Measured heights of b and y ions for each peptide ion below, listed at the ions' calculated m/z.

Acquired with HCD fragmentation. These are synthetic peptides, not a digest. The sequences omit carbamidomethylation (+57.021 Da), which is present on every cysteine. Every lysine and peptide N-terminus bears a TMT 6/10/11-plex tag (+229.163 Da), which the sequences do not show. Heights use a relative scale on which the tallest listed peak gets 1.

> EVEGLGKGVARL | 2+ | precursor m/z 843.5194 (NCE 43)
359.213;1.00 = b1
458.281;0.27 = b2
587.324;0.26 = b3
644.345;0.21 = b4
1099.715;0.20 = y9
757.429;0.15 = b5
664.403;0.13 = b9++
1327.826;0.12 = y11
614.869;0.11 = b8++
1228.757;0.09 = y10
515.330;0.08 = y5
550.361;0.08 = y9++
814.451;0.08 = b6
929.609;0.07 = y7
586.358;0.06 = b7++
777.972;0.06 = b11++
1171.709;0.06 = b7
288.203;0.05 = y2
699.922;0.05 = b10++
465.308;0.02 = y7++
872.588;0.02 = y6
1042.693;0.02 = y8

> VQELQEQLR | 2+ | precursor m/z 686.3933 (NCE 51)
586.340;1.00 = b3
175.119;0.76 = y1
457.297;0.71 = b2
329.239;0.62 = b1
699.424;0.23 = b4
416.262;0.15 = y3
288.203;0.11 = y2
827.482;0.08 = b5
786.447;0.05 = y6
545.304;0.03 = y4
673.363;0.03 = y5
956.525;0.02 = b6
915.489;0.01 = y7
1043.548;0.01 = y8

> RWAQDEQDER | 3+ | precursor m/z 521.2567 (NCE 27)
304.162;1.00 = y2
629.804;0.77 = b8++
443.740;0.16 = b5++
175.119;0.11 = y1
676.290;0.05 = y5
508.262;0.04 = b6++
694.326;0.03 = b9++
547.247;0.02 = y4
572.291;0.02 = b7++
791.317;0.02 = y6
322.198;0.01 = b3++

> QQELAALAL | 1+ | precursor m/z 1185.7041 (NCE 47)
358.229;1.00 = b1
615.330;0.70 = b3
486.287;0.63 = b2
458.297;0.29 = y5
728.414;0.21 = b4
700.424;0.13 = y7
799.451;0.07 = b5
203.139;0.01 = y2

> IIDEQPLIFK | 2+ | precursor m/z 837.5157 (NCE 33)
846.565;1.00 = y5
828.466;0.93 = b5
571.365;0.89 = b3
343.254;0.64 = b1
523.344;0.64 = y2
376.276;0.43 = y1
700.408;0.42 = b4
456.338;0.32 = b2
1103.666;0.32 = y7
636.428;0.23 = y3
1151.687;0.23 = b8
1331.777;0.22 = y9
1218.693;0.20 = y8
1038.603;0.18 = b7
974.624;0.16 = y6
1298.756;0.08 = b9
749.512;0.07 = y4
925.519;0.06 = b6
423.786;0.01 = y5++

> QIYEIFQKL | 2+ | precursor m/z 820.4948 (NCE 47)
358.229;1.00 = b1
471.313;0.32 = b2
763.419;0.28 = b4
634.376;0.18 = b3
489.360;0.11 = y2
876.503;0.06 = b5
617.418;0.05 = y3
1006.613;0.01 = y6
1023.571;0.01 = b6

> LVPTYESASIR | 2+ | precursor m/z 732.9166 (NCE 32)
1023.511;1.00 = y9
343.254;0.70 = b1
442.323;0.67 = b2
1122.579;0.29 = y10
175.119;0.17 = y1
533.304;0.17 = y5
932.529;0.10 = b6
640.423;0.06 = b4
803.486;0.05 = b5
1090.598;0.05 = b8
1177.630;0.05 = b9
825.410;0.04 = y7
926.458;0.04 = y8
1019.561;0.04 = b7
1290.714;0.04 = b10
512.259;0.03 = y9++
288.203;0.02 = y2
375.235;0.02 = y3
662.347;0.02 = y6
446.272;0.01 = y4

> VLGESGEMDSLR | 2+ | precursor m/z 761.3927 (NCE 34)
375.235;1.00 = y3
329.239;0.69 = b1
1193.547;0.44 = y11
1147.550;0.39 = b9
175.119;0.37 = y1
442.323;0.31 = b2
1080.463;0.29 = y10
901.483;0.27 = b7
628.387;0.24 = b4
621.302;0.19 = y5
894.399;0.19 = y8
499.344;0.10 = b3
1234.582;0.10 = b10
715.419;0.09 = b5
772.440;0.08 = b6
1032.523;0.07 = b8
288.203;0.06 = y2
807.367;0.06 = y7
1347.666;0.05 = b11
490.262;0.04 = y4
1023.441;0.04 = y9
750.345;0.02 = y6

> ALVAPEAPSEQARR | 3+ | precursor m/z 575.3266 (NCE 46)
414.291;1.00 = b2
513.360;0.89 = b3
584.397;0.83 = b4
301.207;0.62 = b1
175.119;0.45 = y1
422.225;0.11 = y7++
457.744;0.08 = y8++
810.492;0.06 = b6
265.662;0.04 = y4++
843.443;0.04 = y7
570.791;0.03 = y10++
746.390;0.03 = y6
373.699;0.02 = y6++
402.257;0.02 = y3
331.220;0.01 = y2
606.310;0.01 = y11++
659.358;0.01 = y5
681.450;0.01 = b5
914.480;0.01 = y8
1140.576;0.01 = y10

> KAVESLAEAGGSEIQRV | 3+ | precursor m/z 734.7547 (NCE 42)
487.308;1.00 = b5++
443.792;0.93 = b4++
329.736;0.37 = b2++
543.850;0.37 = b6++
379.270;0.33 = b3++
579.368;0.31 = b7++
643.890;0.22 = b8++
294.218;0.18 = b1++
916.485;0.18 = y9
845.448;0.17 = y8
515.330;0.14 = y4
587.428;0.11 = b1
1116.564;0.10 = y11
1045.527;0.09 = y10
274.187;0.07 = y2
886.576;0.07 = b4
973.608;0.07 = b5
402.246;0.06 = y3
658.465;0.06 = b2
679.408;0.05 = b9++
788.426;0.05 = y7
757.534;0.04 = b3
707.919;0.03 = b10++
731.405;0.03 = y6
1316.680;0.03 = y13
736.430;0.02 = b11++
1086.692;0.02 = b6
1157.729;0.02 = b7
1229.648;0.02 = y12
1445.723;0.02 = y14
118.086;0.01 = y1

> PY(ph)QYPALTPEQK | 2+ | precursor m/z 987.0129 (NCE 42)
730.430;1.00 = y4
698.311;0.73 = b3
376.276;0.62 = y1
861.375;0.41 = b4
504.334;0.40 = y2
570.253;0.34 = b2
831.477;0.22 = y5
1112.651;0.22 = y8
1029.464;0.17 = b6
1142.548;0.10 = b7
633.377;0.08 = y3
944.561;0.08 = y6